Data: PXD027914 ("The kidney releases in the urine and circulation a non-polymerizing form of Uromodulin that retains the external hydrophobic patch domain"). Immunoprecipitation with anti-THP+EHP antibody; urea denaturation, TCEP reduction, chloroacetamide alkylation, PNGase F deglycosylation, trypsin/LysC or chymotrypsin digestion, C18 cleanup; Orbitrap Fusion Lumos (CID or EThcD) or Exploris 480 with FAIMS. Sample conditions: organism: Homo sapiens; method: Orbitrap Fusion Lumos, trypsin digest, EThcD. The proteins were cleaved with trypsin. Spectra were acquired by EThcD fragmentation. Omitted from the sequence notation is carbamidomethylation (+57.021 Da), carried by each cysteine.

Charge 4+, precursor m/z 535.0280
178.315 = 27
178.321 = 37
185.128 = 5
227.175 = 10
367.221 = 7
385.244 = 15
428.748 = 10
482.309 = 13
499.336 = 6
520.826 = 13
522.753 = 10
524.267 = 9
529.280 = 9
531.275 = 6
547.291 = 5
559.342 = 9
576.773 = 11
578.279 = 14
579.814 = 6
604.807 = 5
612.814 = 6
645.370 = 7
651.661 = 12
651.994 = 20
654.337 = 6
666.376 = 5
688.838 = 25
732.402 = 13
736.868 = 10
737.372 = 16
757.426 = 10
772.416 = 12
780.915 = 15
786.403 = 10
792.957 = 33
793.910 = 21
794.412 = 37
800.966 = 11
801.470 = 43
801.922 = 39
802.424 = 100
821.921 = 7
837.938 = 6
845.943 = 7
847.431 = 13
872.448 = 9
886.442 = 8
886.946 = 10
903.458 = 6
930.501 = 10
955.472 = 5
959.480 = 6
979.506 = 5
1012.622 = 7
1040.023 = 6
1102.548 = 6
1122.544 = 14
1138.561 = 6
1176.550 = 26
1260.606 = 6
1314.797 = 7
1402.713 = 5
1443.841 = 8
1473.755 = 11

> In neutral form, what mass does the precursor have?
Multiplying (m/z − 1.00728) by 4 gives a neutral mass of 2136.083 Da.

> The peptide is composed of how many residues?
Residues: 20.

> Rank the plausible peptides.
LAMMNRPVDGEGLAVAEHVK
Certainty: 99%

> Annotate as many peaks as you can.
* 651.994 = y_18+++ iso1
* 737.372 = c_14++ iso1
* 780.915 = z_15++
* 578.279 = c_5
* 651.661 = y_18+++
* 886.946 = c_17++ iso1
* 786.403 = c_15++
* 930.501 = c_8
* 736.868 = c_14++
* 886.442 = c_17++
* 821.921 = c_16++
* 845.943 = y_16++
* 367.221 = z_3
* 612.814 = y_12++
* 1102.548 = c_10
* 654.337 = z_13++
* 903.458 = z_17++
* 837.938 = z_16++
* 185.128 = b_2
* 666.376 = z_6
* 604.807 = z_12++
* 547.291 = z_11++

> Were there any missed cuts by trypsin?
Zero.

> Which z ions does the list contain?
z3, z6, z11, z12, z13, z15, z16 and z17.

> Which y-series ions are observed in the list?
y12, y16 and y18.